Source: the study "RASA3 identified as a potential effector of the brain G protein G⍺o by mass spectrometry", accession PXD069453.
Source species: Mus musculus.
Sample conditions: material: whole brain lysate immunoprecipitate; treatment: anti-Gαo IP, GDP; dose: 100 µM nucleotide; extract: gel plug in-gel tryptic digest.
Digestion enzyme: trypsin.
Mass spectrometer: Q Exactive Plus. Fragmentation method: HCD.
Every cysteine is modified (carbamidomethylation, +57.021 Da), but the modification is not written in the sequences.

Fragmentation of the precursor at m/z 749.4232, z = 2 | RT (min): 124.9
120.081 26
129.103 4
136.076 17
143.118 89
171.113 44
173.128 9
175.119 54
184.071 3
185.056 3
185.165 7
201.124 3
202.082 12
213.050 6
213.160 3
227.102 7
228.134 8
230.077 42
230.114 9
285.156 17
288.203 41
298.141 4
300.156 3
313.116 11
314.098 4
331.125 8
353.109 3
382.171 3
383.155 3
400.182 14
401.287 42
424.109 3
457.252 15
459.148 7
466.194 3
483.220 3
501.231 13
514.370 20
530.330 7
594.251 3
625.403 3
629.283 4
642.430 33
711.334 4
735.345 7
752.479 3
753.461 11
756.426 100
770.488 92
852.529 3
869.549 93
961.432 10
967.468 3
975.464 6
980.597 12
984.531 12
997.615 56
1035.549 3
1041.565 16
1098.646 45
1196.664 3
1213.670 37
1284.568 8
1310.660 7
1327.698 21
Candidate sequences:
#1 GLNDTQVQQLLLR (99%)
Theoretical neutral mass: 1496.8311 Da; Precursor mass error: +0.5 ppm; Matched intensity: 64%; Backbone bonds with an ion: 11 of 12; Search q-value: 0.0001; Source protein: Brefeldin A-inhibited guanine nucleotide-exchange protein 3 (Arfgef3, Q3UGY8); Organism: Mus musculus; Neutral mass: 1496.832 Da; Residues the ladder does not order: G1-L2
Peak annotations:
  143.118 a2
  171.113 b2
  175.119 y1
  202.082 internal-ND-CO
  228.134 internal-LN
  230.077 internal-ND
  230.114 internal-TQ
  285.156 b3
  288.203 y2
  313.116 internal-NDT-H2O
  331.125 internal-NDT
  382.171 b4-H2O
  383.155 b4-NH3
  400.182 b4
  401.287 y3
  483.220 b5-H2O
  501.231 b5
  514.370 y4
  625.403 y5-NH3
  629.283 b6
  642.430 y5
  711.334 b7-NH3
  753.461 y6-NH3
  770.488 y6
  852.529 y7-NH3
  869.549 y7
  980.597 y8-NH3
  997.615 y8
  1196.664 y10-NH3